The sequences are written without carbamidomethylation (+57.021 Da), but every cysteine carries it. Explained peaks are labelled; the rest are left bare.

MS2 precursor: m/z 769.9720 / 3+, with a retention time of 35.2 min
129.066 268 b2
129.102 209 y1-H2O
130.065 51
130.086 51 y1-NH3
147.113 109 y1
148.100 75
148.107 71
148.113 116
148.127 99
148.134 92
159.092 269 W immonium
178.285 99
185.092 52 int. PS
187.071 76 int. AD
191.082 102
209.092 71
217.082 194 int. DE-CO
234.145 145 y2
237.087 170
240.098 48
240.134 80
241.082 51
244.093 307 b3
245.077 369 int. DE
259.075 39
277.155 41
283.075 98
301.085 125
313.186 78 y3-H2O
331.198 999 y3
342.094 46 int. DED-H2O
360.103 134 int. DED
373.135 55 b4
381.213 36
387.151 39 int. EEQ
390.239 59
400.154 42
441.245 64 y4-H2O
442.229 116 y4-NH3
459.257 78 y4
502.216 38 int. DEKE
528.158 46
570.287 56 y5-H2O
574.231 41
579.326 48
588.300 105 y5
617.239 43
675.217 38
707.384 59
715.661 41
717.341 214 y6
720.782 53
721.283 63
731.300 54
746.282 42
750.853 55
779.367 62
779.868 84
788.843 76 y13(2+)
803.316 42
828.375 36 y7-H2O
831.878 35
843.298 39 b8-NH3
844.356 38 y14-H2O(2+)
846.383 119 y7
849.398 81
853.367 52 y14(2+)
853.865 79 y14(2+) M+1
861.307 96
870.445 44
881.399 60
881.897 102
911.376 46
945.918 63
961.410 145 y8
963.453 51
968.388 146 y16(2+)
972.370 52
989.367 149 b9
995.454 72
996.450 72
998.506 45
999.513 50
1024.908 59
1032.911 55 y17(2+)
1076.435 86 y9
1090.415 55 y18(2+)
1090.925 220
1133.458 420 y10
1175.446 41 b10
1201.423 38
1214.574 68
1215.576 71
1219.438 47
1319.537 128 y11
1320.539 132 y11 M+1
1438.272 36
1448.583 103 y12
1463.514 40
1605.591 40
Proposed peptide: GADEDDEKEWGDDEEEQPSK
ID confidence: 99%
Alternatives: none in contention
Molecular formula: C93H134N24O45 | Precursor error: +0.3 ppm | Cleavages seen: 17 of 19 | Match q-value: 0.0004 | Source protein: Spliceosome associated factor 3, U4/U6 recycling protein (SART3, Q15020) | Residues: 624-643 | Organism: Homo sapiens | Observed mass: 2306.894 Da | Residues the ladder does not order: G1-A2

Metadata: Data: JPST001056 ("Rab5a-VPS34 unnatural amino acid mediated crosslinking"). This one is from Homo sapiens. Recorded for this sample: material: SDS-PAGE gel band of crosslinked product (~126 kDa); treatment: crosslinking with Rab5a(Q79L)-GTP carrying BrCO6K at position 84; crosslinking partner: VPS34 complex II. Digested with trypsin. The peptides were measured on Orbitrap Fusion Lumos.